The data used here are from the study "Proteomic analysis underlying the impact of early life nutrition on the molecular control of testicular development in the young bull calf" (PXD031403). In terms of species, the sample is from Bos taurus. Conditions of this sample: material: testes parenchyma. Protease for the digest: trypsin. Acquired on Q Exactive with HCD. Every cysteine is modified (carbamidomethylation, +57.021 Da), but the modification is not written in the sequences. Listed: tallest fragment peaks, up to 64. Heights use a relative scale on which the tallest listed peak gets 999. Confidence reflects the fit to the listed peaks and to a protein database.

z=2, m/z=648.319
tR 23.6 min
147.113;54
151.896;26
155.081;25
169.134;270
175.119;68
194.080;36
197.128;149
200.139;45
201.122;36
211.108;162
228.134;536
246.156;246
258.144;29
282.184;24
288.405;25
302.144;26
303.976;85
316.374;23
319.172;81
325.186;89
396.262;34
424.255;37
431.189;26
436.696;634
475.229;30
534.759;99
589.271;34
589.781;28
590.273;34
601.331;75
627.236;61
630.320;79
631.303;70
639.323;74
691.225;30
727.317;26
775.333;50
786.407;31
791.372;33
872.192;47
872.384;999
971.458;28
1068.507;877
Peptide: VQPVPGENGGDAR
P(correct): 0.99
Could also be: none
Formula: C53H86N18O20; Calculated monoisotopic mass: 1294.6266 Da; Explained intensity: 83%; Backbone bonds with an ion: 8 of 12; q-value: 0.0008; Protein match: Oxysterol-binding protein (OSBP, E1BPW1); Protein positions: 656-668; Taxon: Bos taurus; Observed mass: 1294.623 Da; Order taken from the database: V1-Q2, G6-E7, G9-D11
Labelled peaks: 175.119 is y1, 246.156 is y2, 475.229 is y5, 589.271 is y6, 775.333 is y8, 872.384 is y9, 436.696 is y9^2, 971.458 is y10, 1068.507 is y11, 534.759 is y11^2, 228.134 is b2, 325.186 is b3, 424.255 is b4, 589.781 is y12-H2O^2, 590.273 is y12-NH3^2, 211.108 is b2-NH3, 200.139 is a2, 396.262 is a4, 639.323 is precursor-H2O^2, 155.081 is internal-PG, 169.134 is internal-PV-CO, 197.128 is internal-PV